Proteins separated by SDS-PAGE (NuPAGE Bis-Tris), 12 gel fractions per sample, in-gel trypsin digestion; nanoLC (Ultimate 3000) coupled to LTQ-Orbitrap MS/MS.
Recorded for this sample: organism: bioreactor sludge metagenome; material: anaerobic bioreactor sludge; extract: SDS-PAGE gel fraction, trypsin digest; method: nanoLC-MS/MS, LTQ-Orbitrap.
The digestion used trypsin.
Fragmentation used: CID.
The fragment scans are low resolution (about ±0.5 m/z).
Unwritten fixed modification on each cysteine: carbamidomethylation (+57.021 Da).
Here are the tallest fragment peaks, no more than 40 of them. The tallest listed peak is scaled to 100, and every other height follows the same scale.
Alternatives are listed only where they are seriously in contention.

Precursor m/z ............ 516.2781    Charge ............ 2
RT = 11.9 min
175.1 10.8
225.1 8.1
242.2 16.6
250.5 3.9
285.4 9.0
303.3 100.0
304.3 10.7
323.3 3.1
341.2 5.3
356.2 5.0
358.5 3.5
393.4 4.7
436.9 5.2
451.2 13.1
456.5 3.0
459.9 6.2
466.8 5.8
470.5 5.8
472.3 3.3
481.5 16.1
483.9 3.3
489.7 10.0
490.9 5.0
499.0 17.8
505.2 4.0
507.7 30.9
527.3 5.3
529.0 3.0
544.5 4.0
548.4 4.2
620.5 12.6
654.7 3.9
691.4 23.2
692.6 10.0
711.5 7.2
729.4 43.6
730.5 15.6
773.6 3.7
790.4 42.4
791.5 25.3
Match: IQVADSDKR (99%)
PTMs: none
Chemical formula: C42H74N14O16
Error: +0.9 ppm
Matched intensity: 72%
Bond coverage: 7 of 8
Assigned peaks:
- 175.1: y1
- 225.1: b2-NH3
- 242.2: b2
- 303.3: y2
- 323.3: b3-H2O
- 341.2: b3
- 459.9: y8^2
- 505.2: y4
- 507.7: precursor-H2O^2
- 527.3: b5
- 620.5: y5
- 691.4: y6
- 692.6: y6 13C
- 711.5: b7-H2O
- 729.4: b7
- 730.5: b7 13C
- 790.4: y7
- 791.5: y7 13C